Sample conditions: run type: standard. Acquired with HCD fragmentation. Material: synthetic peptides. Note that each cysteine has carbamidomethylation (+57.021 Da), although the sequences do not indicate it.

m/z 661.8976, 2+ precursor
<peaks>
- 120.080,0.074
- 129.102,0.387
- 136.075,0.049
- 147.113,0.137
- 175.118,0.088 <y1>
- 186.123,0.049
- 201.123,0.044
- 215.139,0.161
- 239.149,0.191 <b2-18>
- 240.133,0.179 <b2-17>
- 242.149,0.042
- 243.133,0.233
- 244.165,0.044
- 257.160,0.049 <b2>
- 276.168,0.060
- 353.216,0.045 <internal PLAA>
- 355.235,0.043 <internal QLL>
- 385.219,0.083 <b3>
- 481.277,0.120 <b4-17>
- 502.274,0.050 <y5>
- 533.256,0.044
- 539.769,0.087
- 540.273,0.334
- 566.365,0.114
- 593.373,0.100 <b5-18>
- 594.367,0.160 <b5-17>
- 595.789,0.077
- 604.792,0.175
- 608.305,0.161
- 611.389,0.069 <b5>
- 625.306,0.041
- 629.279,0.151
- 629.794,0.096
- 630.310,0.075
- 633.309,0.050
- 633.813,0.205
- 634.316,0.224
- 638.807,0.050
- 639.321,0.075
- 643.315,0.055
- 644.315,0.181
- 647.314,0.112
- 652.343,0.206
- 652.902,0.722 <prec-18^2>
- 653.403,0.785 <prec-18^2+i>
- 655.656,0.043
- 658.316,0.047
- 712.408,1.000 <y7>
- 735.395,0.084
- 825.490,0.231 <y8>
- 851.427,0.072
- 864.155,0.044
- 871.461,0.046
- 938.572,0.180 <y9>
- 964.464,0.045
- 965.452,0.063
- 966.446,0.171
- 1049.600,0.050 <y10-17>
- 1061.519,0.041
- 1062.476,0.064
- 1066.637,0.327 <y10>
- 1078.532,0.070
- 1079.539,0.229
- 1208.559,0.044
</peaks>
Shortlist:
* QKQLLPLAAGQR, 99%
Elemental formula: C58H103N19O16; Error: -1.8 ppm; Intensity explained: 48%; Backbone bonds with an ion: 6 of 11